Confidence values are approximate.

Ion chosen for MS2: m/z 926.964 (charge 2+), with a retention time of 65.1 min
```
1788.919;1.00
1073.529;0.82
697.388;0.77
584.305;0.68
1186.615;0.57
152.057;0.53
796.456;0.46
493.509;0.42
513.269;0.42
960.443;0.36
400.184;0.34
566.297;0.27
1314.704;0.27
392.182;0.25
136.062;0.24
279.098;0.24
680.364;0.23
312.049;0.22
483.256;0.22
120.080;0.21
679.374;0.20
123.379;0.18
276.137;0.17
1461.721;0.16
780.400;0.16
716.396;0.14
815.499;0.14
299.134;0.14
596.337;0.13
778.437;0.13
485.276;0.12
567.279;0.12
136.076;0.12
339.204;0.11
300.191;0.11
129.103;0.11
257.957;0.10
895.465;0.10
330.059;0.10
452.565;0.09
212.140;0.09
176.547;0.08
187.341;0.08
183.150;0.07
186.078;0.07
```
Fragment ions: 120.080 imm(F) | 136.076 imm(Y) | 279.098 b2 | 392.182 b3 | 716.396 b6-CH4SO | 780.400 b6 | 960.443 y8 | 1073.529 y9 | 1186.615 y10 | 1314.704 y11
Interpretation: DYLM(ox)KILTERGYSFT (0.90)
Modified residues: oxidation on M4; Molecular formula: C84H129N19O26S; Monoisotopic mass: 1851.9077 Da; Intensity explained: 27%; Bonds covered: 6 of 14; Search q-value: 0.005; Precursor neutral mass: 1851.913 Da; Residues whose order the peaks leave open: D1-Y2, T8-T15

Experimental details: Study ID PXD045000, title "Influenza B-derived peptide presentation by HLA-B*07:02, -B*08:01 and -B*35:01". The sample material stems from Homo sapiens. Conditions of this sample: strain: C1R.B*35:01; material: B-lymphoblastoid cells; genotype: transfected with HLA-B*35:01; treatment: uninfected; extract: HLA class I peptides immunopurified with W6/32 antibody; fraction: pool 6. Digestion: none; peptides measured without protease treatment. Acquisition was done on Q Exactive.